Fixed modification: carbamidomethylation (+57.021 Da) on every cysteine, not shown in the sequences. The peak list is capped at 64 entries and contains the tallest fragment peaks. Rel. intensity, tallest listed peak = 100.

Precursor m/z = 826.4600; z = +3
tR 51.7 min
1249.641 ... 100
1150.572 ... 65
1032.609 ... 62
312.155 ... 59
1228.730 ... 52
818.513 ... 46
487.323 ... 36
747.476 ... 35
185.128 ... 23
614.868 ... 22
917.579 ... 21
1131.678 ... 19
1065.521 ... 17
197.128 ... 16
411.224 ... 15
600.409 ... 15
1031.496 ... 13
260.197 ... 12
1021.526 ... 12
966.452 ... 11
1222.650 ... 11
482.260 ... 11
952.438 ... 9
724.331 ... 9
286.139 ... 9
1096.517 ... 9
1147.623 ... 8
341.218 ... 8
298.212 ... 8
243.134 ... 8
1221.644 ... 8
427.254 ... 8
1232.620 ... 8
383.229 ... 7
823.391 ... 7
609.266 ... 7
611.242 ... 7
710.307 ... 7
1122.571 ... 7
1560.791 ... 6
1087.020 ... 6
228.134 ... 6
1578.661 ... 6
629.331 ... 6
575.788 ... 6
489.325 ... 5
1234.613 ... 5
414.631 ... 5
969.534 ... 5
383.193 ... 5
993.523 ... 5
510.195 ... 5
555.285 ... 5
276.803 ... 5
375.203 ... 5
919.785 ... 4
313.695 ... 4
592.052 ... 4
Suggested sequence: AIIEITNHEEVPVDVAFIGGILK (confident)
PTMs: none; Chemical formula: C114H185N27O34; Monoisotopic mass: 2476.3577 Da; Precursor error: +0.2 ppm; Share of listed intensity explained: 80%; Precursor neutral mass: 2476.358 Da
Assigned peaks: 260.20 -> y2+; 487.32 -> y5+; 600.41 -> y6+; 747.48 -> y7+; 818.51 -> y8+; 917.58 -> y9+; 1032.61 -> y10+; 1131.68 -> y11+; 1228.73 -> y12+; 614.87 -> y12++; 185.13 -> b2+; 298.21 -> b3+; 427.25 -> b4+; 1021.53 -> b9+; 1150.57 -> b10+; 575.79 -> b10++; 1249.64 -> b11+; 1560.79 -> b14+; 1232.62 -> b11-NH3+; 1122.57 -> a10+; 1221.64 -> a11+; 197.13 -> internal VP; 228.13 -> internal IGG; 243.13 -> internal IE; 286.14 -> internal DVA; 312.16 -> internal PVD; 341.22 -> internal IGGI; 375.20 -> internal FIGG; 411.22 -> internal VPVD; 482.26 -> internal PVDVA; 510.20 -> internal NHEE; 629.33 -> internal PVDVAF; 1222.65 -> a11+ iso1

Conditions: The biological source of the sample is Thermochaetoides thermophila. Digestion protease: trypsin. Note that the data were acquired on Orbitrap Fusion Lumos with HCD fragmentation.